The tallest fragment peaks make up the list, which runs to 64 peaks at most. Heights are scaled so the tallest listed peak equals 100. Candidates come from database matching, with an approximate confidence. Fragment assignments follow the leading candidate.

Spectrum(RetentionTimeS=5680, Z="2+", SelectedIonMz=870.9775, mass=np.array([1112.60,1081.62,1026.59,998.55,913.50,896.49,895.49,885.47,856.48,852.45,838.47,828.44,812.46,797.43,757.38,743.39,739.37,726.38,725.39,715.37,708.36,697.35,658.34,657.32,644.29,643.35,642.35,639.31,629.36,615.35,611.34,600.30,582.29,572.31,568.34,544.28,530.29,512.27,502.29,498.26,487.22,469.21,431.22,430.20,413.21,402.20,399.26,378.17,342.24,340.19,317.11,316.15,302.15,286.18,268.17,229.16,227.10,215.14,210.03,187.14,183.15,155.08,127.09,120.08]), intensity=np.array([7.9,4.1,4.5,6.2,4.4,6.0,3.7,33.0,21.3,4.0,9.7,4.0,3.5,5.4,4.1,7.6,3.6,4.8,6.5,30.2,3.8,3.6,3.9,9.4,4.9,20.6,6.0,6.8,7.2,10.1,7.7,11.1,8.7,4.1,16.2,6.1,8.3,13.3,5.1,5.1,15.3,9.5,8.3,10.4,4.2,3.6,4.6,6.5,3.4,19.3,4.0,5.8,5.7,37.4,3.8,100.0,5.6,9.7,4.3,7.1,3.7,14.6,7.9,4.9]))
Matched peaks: 229.16 (y2) | 286.18 (y3) | 399.26 (y4) | 658.34 (y7) | 715.37 (y8) | 828.44 (y9) | 885.47 (y10) | 998.55 (y11) | 1112.60 (y12) | 215.14 (b2) | 431.22 (b4) | 530.29 (b5) | 629.36 (b6) | 743.39 (b7) | 856.48 (b8) | 913.50 (b9) | 1026.59 (b10) | 268.17 (y3-H2O) | 697.35 (y8-H2O) | 413.21 (b4-H2O) | 512.27 (b5-H2O) | 611.34 (b6-H2O) | 725.39 (b7-H2O) | 726.38 (b7-NH3) | 838.47 (b8-H2O) | 895.49 (b9-H2O) | 187.14 (a2) | 502.29 (a5) | 127.09 (int GP-CO) | 155.08 (int GP) | 316.15 (int TDV) | 317.11 (int GGSD)
Potential peptides:
#1 TITDVVNIGIGGSDLGPL [99%]
Chemical formula: C76H129N19O27 | Monoisotopic mass: 1739.9305 Da | Share of listed intensity explained: 63% | Cleavages seen: 12 of 17 | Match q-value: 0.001 | Neutral mass: 1739.940 Da | Order not shown by the fragments: T1-I2, T3-D4, G12-D14, P17-L18

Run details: Sample details: organism: Montipora capitata; material: skeletal matrix; treatment: non-bleached. Protein cleavage by trypsin. Run on Q Exactive, fragmented with HCD.